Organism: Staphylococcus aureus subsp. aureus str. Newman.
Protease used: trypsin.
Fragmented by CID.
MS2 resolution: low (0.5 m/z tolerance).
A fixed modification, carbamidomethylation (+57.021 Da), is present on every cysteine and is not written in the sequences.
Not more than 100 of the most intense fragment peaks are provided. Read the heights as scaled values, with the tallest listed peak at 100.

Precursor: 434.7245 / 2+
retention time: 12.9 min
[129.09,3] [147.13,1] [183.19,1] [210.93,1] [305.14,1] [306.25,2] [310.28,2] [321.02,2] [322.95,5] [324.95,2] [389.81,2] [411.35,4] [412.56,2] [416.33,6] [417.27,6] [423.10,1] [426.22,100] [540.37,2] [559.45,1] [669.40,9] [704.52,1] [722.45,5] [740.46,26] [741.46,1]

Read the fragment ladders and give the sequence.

The precursor has m/z 434.7245 and charge 2+, which gives a neutral mass of 867.434 Da.

Start at 19.018 (water plus a proton) and follow the y series from the C-terminus:
y2 310.28: +291.26 = a gap that fits C(+57.02) + M, or K/Q + Y (order open)
y3 411.35: +101.07 = T
y4 540.37: +129.02 = E
y5 669.40: +129.03 = E
y6 740.46: +71.06 = A
What is left from the last y ion to MH+: 127.98 = K/Q

Partial sequence: (K/Q)AEET[291.26 Da].

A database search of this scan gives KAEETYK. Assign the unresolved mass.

- YK: calculated 291.158, observed 291.26
Whole peptide: calculated 867.434 Da, measured 867.434.

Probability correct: 99%
Explained peaks:
ion	m/z
precursor-H2O(2+)	426.22
y6	740.46
y5	669.40
y3	411.35
y1-H2O	129.09
y4	540.37
y2	310.28
y6 iso1	741.46